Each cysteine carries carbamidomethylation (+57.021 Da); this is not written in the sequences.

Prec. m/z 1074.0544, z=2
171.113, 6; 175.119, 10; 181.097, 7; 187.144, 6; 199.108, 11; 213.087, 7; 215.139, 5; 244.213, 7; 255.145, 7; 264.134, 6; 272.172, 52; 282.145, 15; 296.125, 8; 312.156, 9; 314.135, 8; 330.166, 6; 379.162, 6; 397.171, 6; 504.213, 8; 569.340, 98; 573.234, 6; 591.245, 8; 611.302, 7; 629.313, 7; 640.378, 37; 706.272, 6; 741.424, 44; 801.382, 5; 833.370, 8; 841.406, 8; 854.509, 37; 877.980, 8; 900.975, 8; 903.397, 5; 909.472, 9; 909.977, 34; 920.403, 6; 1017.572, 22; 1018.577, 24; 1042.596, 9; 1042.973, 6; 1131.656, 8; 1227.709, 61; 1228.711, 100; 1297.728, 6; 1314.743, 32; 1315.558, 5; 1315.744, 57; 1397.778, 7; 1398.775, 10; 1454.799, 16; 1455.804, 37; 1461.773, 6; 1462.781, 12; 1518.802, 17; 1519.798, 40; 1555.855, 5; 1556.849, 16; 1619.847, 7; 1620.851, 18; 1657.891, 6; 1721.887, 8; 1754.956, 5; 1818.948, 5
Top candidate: LTDPTTGM(+15.99)SPLYLTAPSIPR (0.99)
Elemental formula: C95H155N23O31S; Precursor mass error: -1.8 ppm; Explained intensity: 57%; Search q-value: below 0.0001; Observed mass: 2146.094 Da; Order not fixed by the main ion series: L1-T2, P4-T5, P10-L11, P16-I18
Matched peaks:
171.113, 6 <internal-PT-CO>; 175.119, 10 <y1>; 181.097, 7 <internal-PT-H2O>; 187.144, 6 <a2>; 199.108, 11 <internal-PT>; 213.087, 7 <internal-DP>; 215.139, 5 <b2>; 244.213, 7 <n/a>; 255.145, 7 <y2-NH3>; 264.134, 6 <n/a>; 272.172, 52 <y2>; 282.145, 15 <n/a>; 296.125, 8 <internal-TDP-H2O>; 312.156, 9 <b3-H2O>; 314.135, 8 <internal-TDP>; 330.166, 6 <b3>; 379.162, 6 <n/a>; 397.171, 6 <n/a>; 504.213, 8 <internal-PTTGM(+15.99)>; 569.340, 98 <y5>; 573.234, 6 <n/a>; 591.245, 8 <internal-PTTGM(+15.99)S>; 611.302, 7 <b6-H2O>; 629.313, 7 <b6>; 640.378, 37 <y6>; 706.272, 6 <n/a>; 741.424, 44 <y7>; 801.382, 5 <n/a>; 833.370, 8 <b8>; 841.406, 8 <n/a>; 854.509, 37 <y8>; 877.980, 8 <n/a>; 900.975, 8 <n/a>; 903.397, 5 <n/a>; 909.472, 9 <y17++>; 909.977, 34 <n/a>; 920.403, 6 <b9>; 1017.572, 22 <y9>; 1018.577, 24 <y9 isotope>; 1042.596, 9 <n/a>; 1042.973, 6 <n/a>; 1131.656, 8 <n/a>; 1227.709, 61 <y11>; 1228.711, 100 <n/a>; 1297.728, 6 <n/a>; 1314.743, 32 <y12>; 1315.558, 5 <n/a>; 1315.744, 57 <n/a>; 1397.778, 7 <y13-CH4SO>; 1398.775, 10 <y13-CH4SO isotope>; 1454.799, 16 <y14-CH4SO>; 1455.804, 37 <n/a>; 1461.773, 6 <y13>; 1462.781, 12 <n/a>; 1518.802, 17 <y14>; 1519.798, 40 <n/a>; 1555.855, 5 <y15-CH4SO>; 1556.849, 16 <n/a>; 1619.847, 7 <y15>; 1620.851, 18 <n/a>; 1657.891, 6 <n/a>; 1721.887, 8 <n/a>; 1754.956, 5 <n/a>; 1818.948, 5 <n/a>

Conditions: Sample organism: Entamoeba histolytica HM-1:IMSS. Digestion enzyme: trypsin. The data come from Orbitrap Fusion Lumos.